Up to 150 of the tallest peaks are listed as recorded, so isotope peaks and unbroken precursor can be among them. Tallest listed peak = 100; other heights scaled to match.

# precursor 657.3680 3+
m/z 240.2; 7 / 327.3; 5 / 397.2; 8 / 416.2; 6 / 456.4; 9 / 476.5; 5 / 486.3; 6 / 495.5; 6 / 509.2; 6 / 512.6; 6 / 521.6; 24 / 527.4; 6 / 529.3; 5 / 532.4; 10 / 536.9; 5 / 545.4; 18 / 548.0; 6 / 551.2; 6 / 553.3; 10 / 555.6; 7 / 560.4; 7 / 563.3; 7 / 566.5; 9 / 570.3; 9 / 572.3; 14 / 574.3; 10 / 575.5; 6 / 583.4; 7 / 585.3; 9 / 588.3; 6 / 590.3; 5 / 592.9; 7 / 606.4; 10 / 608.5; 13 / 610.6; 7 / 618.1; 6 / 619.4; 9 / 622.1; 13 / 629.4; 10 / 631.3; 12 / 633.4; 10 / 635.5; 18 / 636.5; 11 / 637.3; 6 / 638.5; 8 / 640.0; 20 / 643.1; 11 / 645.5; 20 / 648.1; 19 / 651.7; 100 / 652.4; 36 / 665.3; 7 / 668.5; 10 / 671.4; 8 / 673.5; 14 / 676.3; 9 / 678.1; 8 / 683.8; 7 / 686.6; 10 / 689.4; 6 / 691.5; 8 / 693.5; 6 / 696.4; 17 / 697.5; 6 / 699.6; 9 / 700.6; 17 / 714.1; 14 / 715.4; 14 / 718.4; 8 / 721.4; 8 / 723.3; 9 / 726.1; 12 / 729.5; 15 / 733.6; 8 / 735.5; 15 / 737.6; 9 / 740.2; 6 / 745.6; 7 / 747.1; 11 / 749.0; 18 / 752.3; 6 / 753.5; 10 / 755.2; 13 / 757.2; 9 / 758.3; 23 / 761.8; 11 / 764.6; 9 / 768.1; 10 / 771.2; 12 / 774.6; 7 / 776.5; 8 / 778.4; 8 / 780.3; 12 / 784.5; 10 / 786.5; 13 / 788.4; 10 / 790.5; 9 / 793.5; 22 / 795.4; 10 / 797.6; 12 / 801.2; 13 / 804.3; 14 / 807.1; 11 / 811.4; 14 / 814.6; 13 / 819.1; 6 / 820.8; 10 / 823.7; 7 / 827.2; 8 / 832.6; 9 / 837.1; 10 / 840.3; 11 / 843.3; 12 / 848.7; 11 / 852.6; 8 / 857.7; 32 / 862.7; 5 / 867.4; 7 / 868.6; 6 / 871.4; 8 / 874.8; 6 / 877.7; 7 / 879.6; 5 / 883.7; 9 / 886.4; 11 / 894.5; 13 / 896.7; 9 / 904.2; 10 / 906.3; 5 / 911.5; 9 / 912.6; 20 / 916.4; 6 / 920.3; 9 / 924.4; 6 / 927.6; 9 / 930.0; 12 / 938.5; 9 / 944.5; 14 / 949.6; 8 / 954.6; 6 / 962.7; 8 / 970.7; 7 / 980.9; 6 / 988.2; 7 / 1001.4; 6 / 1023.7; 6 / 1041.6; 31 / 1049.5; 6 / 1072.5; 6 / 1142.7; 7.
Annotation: 545.4 = y5 | 673.5 = y6 +K | 786.5 = y7 +L | 944.5 = y9 +SA | 1041.6 = y10 +P | 521.6 = y10^2 | 1142.7 = y11 +T | 700.6 = y13^2 +KE | 527.4 = y5-H2O | 553.3 = b5-H2O | 911.5 = b8-H2O | 572.3 = y11^2 or y16^3 | 857.7 = y8 or y16^2 | 651.7 = precursor-H2O^3
Suggested sequence: QQSINKETPSALKPSITK
Estimated confidence: almost certain, 99%
Modifications: none | Precursor mass error: -1.1 ppm | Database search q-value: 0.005 | From protein: Ras/Rap GTPase-activating protein SynGAP isoform X1 (SYNGAP1, A0ABM5FCV5) | Residues: 1031-1048 | Protein's organism: Pogona vitticeps | Neutral mass: 1969.082 Da

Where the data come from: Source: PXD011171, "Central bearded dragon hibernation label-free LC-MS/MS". Organism of origin: Pogona vitticeps. Protease: trypsin. Instrument | Orbitrap Fusion Lumos. The fragment scans are low resolution (about ±0.5 m/z).